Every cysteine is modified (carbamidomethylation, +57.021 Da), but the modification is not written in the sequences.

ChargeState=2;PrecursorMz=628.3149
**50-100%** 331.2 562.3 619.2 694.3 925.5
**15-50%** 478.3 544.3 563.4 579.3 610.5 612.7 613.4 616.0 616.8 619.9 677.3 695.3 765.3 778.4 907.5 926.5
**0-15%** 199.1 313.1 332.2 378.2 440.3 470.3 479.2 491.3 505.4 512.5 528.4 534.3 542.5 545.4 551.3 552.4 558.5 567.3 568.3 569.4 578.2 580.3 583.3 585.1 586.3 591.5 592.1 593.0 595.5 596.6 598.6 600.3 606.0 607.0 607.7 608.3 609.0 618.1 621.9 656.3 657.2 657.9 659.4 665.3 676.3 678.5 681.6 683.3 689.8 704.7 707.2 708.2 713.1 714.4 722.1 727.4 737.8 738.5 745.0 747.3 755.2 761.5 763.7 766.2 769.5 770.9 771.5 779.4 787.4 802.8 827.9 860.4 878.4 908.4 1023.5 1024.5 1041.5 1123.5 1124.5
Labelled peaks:
  694.3 y6
  925.5 b8
  619.2 parent-H2O++
  331.2 y3
  562.3 b5
  778.4 b7
  478.3 y4
  926.5 b8 isotope
  677.3 b6
  695.3 y6 isotope
  579.3 y5
  544.3 b5-H2O
  907.5 b8-H2O
  765.3 y7
  563.4 b5 isotope
  878.4 y8
  378.2 b3
  1123.5 b10
  908.4 b8-H2O isotope
  779.4 b7 isotope
  491.3 b4
  534.3 a5
  676.3 y6-H2O
  580.3 y5 isotope
  479.2 y4 isotope
  766.2 y7 isotope
  545.4 b5-H2O isotope
  1023.5 y9-H2O
  860.4 y8-H2O
  1041.5 y9
  747.3 y7-H2O
  1124.5 b10 isotope
  659.4 b6-H2O
  678.5 b6 isotope
Candidate: TLYLADTFPTN (firm, 99%)
PTMs: none
Monoisotopic mass: 1254.6132 Da
Bonds covered: 8 of 10
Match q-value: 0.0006
From protein: Plasma serine protease inhibitor (SERPINA5, P05154)
Protein's organism: Homo sapiens

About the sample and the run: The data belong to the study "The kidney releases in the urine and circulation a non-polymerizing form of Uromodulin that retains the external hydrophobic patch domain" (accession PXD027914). Sample: Homo sapiens. Immunoprecipitation with anti-THP+EHP antibody; urea denaturation, TCEP reduction, chloroacetamide alkylation, PNGase F deglycosylation, trypsin/LysC or chymotrypsin digestion, C18 cleanup; Orbitrap Fusion Lumos (CID or EThcD) or Exploris 480 with FAIMS. The digesting enzyme was trypsin. Precursor fragmentation: CID. Expect fragment mass errors of up to 0.5 m/z.